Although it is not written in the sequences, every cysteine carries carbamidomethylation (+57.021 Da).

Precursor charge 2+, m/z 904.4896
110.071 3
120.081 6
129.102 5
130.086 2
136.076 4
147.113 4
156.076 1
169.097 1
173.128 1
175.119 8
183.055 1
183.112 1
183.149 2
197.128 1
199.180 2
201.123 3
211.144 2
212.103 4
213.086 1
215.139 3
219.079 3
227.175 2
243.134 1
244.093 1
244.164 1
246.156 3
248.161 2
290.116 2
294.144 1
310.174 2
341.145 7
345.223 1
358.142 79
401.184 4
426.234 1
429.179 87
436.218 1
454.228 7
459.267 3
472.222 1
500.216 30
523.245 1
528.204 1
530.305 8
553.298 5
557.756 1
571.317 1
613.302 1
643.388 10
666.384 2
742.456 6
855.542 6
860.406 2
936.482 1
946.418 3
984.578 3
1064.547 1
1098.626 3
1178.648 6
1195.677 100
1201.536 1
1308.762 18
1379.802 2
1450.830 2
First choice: [Gln->pyro-Glu]-QVM[Oxidation]AALPNELVIANVAR
Confidence: 0.99
Chemical formula: C79H134N22O24S | Calculated mass: 1806.9662 Da | Order not shown by the fragments: Q1-M3
Fragment matches: 1195.677: y11 | 429.179: b4 | 358.142: b3 | 500.216: b5 | 1308.762: y12 | 643.388: y6 | 175.119: y1 | 530.305: y5 | 454.228: int(LPNE) | 341.145: int(PNE) | 1178.648: y11-NH3 | 855.542: y8 | 742.456: y7 | 553.298: int(PNELV) | 401.184: a4 | 212.103: int(PN) | 1098.626: y10 | 459.267: y4 | 246.156: y2 | 984.578: y9 | 215.139: int(EL-CO) | 219.079: int(M[Oxidation]A) | 183.149: int(LP-CO) | 1379.802: y13 | 211.144: int(LP) | 666.384: int(PNELVI) | 1450.830: y14 | 290.116: int(M[Oxidation]AA) | 183.112: a2 | 436.218: b5-CH4SO | 472.222: a5 | 294.144: b3-CH4SO | 243.134: int(EL) | 613.302: b6 | 345.223: y3 | 244.093: int(NE)

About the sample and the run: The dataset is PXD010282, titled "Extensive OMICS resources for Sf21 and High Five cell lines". Species in the dataset: Spodoptera frugiperda and Trichoplusia ni. Conditions of this sample: strain: Sf21; material: cells; extract: tryptic peptides, high pH reversed-phase prefractionated; method: MaxQuant Andromeda peak list, HCD FTMS. Digestion protease: trypsin. Fragment peaks have been charge-reduced to 1+ wherever their charge could be determined.